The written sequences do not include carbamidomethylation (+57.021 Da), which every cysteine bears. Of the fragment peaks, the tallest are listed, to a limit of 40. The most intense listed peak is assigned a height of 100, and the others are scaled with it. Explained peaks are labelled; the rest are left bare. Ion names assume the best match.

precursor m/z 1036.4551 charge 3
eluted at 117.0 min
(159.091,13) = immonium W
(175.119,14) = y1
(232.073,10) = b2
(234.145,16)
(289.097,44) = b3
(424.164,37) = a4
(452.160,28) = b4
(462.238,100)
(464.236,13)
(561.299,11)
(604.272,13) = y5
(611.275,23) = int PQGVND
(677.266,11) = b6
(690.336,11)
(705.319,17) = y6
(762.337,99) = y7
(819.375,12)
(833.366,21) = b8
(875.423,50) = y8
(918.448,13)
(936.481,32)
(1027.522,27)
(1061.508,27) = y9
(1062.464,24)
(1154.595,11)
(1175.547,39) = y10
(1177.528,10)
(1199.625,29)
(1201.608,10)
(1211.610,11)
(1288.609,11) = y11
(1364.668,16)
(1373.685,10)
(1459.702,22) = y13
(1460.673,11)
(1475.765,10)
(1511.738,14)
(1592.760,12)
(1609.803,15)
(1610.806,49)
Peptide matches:
1. CAGYPQGVNDPDCTLGNLNWLGTDDQAR, very high
Modified residues: only the fixed ones
Elemental formula: C129H195N39O47S2
Calculated mass: 3106.3509 Da
Precursor error: -2.4 ppm
Share of listed intensity explained: 51%
Bonds covered: 14 of 27
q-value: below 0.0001

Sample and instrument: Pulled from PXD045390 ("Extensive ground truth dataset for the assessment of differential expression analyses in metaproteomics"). Enzyme used for proteolysis: trypsin. The instrument was Orbitrap Exploris 480, and the fragmentation method was HCD.